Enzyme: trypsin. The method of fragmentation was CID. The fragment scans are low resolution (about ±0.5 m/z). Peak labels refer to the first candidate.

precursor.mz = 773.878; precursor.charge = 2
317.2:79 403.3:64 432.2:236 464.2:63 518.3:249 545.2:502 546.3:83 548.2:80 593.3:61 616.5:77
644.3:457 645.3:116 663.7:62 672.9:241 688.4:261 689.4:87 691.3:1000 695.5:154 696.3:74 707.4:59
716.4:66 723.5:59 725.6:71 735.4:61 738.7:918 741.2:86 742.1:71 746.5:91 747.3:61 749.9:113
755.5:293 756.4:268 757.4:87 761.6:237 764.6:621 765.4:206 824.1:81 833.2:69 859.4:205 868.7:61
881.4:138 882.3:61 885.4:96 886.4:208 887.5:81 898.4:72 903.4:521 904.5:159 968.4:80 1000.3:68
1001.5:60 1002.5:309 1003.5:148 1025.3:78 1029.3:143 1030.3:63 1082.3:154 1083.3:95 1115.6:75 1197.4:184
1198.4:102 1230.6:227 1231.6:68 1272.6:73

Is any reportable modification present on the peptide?
Modified: yes (carbamidomethylation on the N-terminus and carbamidomethylation on C2).

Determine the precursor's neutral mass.
First m/z − 1.00728, then × 2: 1545.741 Da.

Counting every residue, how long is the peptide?
Residues: 14.

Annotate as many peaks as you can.
- 403.3: y_4
- 518.3: y_5
- 688.4: y_7
- 903.4: y_9
- 1002.5: y_10
- 1115.6: y_11
- 1230.6: y_12
- 317.2: b_2
- 432.2: b_3
- 545.2: b_4
- 644.3: b_5
- 859.4: b_7
- 1272.6: b_11
- 885.4: y_9-18
- 886.4: y_9-17
- 898.4: b_8-18
- 764.6: prec-18^2
- 546.3: b_4 M+1
- 645.3: b_5 M+1
- 689.4: y_7 M+1
- 887.5: y_9-17 M+1
- 904.5: y_9 M+1
- 1003.5: y_10 M+1
- 1231.6: y_12 M+1

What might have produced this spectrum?
(+57.02)-VC(+57.02)DLVQSGIDQGAK
ID confidence: 0.90
Close rivals: -